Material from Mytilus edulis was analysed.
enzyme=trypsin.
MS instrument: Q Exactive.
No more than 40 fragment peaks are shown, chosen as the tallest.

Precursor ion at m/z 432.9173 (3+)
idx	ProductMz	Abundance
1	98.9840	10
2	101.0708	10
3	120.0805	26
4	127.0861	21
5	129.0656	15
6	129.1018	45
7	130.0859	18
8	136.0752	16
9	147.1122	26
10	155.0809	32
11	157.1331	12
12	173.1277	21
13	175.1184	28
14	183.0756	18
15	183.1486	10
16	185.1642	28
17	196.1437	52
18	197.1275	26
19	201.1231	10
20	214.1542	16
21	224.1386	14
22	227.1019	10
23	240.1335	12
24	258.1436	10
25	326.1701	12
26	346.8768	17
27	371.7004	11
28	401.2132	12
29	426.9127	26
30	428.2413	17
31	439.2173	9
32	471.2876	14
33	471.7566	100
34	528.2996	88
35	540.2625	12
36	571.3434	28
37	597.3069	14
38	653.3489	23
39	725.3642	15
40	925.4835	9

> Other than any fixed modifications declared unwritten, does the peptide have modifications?
None to report.

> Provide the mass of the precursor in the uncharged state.
The calculation (m/z − 1.00728) × 3 returns 1295.730 Da.

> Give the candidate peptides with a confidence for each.
1) QIISLQGRPER | 0.99

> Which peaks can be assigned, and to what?
101.0708,a1
173.1277,internal IS-CO
175.1184,y1
201.1231,internal IS
214.1542,a2
224.1386,b2-H2O
227.1019,internal PE
371.7004,y6²⁺
401.2132,y3
426.9127,prec-H2O³⁺
428.2413,y7²⁺
471.7566,y8²⁺
528.2996,y9²⁺
597.3069,y5-NH3
725.3642,y6-NH3
925.4835,y8-NH3

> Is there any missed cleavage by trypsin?
There are none.

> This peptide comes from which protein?
C2 domain-containing protein (MEDL_63189, A0A8S3V1I7), residues 712 to 722.

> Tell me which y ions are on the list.
y1, y3, y6, y7, y8 and y9.